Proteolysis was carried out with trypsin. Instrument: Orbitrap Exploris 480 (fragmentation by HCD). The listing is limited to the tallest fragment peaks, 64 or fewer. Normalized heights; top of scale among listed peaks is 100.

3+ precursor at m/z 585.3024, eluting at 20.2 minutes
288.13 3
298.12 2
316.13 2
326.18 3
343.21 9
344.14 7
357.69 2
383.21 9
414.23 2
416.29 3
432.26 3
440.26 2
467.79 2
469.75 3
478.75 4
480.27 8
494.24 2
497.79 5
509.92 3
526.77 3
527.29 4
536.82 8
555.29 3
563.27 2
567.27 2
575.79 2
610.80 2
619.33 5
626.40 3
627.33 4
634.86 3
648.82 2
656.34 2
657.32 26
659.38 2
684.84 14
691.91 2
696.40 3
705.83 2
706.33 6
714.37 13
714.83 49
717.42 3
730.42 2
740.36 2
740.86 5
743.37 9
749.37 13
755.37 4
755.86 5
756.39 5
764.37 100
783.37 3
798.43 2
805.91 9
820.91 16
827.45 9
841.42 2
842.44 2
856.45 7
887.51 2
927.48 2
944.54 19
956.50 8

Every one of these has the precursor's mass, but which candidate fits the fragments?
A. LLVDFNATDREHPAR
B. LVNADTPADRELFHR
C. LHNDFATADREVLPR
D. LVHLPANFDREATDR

Option A: LLVDFNATDREHPAR.

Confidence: firm, 99%
Fragment ions:
ion	m/z
y3-17	326.18
y3	343.21
y6^2	383.21
y4	480.27
y9^2	526.77
y11^2	657.32
y12-18^2	705.83
y12^2	714.83
y13-18^2	755.37
y13-17^2	755.86
b7-17	756.39
y13^2	764.37
y14^2	820.91
b8-18	856.45